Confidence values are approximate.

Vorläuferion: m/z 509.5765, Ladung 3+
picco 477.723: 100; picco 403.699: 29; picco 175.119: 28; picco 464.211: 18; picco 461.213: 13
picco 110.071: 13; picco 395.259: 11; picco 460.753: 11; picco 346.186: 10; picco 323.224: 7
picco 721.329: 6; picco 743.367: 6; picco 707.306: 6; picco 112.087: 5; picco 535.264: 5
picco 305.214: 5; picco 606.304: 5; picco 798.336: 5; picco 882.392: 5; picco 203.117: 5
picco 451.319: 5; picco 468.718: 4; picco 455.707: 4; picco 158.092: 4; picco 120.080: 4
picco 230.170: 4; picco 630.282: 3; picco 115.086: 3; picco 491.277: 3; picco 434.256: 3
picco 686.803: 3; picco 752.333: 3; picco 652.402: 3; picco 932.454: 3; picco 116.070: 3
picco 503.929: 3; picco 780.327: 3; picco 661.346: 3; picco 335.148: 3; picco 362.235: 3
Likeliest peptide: (tmtpro)-EGDDDRTVC(cam)R
Certainty: confident
PTMs: a TMTpro tag on the N-terminus and carbamidomethylation on C9
Elemental formula: C53[13C]7H100N18[15N]2O24S
Calculated monoisotopic mass: 1525.7116 Da
Error: -2.5 ppm
Share of listed intensity explained: 33%
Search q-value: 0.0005
Protein match: Clusterin (CLU, P10909)
Protein's organism: Homo sapiens
Precursor neutral mass: 1525.708 Da
Residues the ladder does not order: T7-V8
Peak annotations: 403.70 y(6) 2+; 175.12 y(1); 461.21 y(7) 2+; 346.19 y(5) 2+; 721.33 b(4); 112.09 R-NH3 immonium; 535.26 y(4); 305.21 cleaved tag; 606.30 b(3); 158.09 y(1)-NH3; 491.28 b(2); 434.26 b(1); 335.15 y(2)

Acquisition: The analysed material came from Homo sapiens. Digestion was done with trypsin. Tandem mass spectra were obtained on Orbitrap Exploris 480 by means of HCD fragmentation.